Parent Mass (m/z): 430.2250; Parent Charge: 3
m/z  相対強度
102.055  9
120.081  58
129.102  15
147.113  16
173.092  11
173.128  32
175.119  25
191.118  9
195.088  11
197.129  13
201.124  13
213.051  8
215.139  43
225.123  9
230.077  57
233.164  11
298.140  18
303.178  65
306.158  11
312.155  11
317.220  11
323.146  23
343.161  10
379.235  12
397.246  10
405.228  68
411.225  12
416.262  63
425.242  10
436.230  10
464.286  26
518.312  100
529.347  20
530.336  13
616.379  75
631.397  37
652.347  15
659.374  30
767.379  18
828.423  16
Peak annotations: y1 = 147.113; y3 = 317.220; y4 = 464.286; y6 = 652.347; b2 = 195.088; b3 = 323.146; b4 = 436.230; y1-H2O = 129.102; immonium F = 120.081
Best match: GHQLSNGMFGIK
Reliability: 0.85
Runners-up: none
PTMs: none; Calculated mass: 1287.6394 Da; Precursor mass error: +10.7 ppm; Matched intensity: 18%; Bonds covered: 7 of 11; Neutral mass: 1287.653 Da
Further peaks fit a co-eluting peptide: DNILVMR/2 at m/z 430.74, with y1 = 175.119; b2 = 230.077; y2 = 306.158; b3 = 343.161; y3 = 405.228; y4 = 518.312; y5 = 631.397

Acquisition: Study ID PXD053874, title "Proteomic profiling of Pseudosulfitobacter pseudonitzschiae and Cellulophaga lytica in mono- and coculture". Species in the dataset: Cellulophaga lytica and Pseudosulfitobacter pseudonitzschiae. Digestion was done with trypsin. The measurements used Orbitrap Exploris 480 as the mass spectrometer and HCD for fragmentation.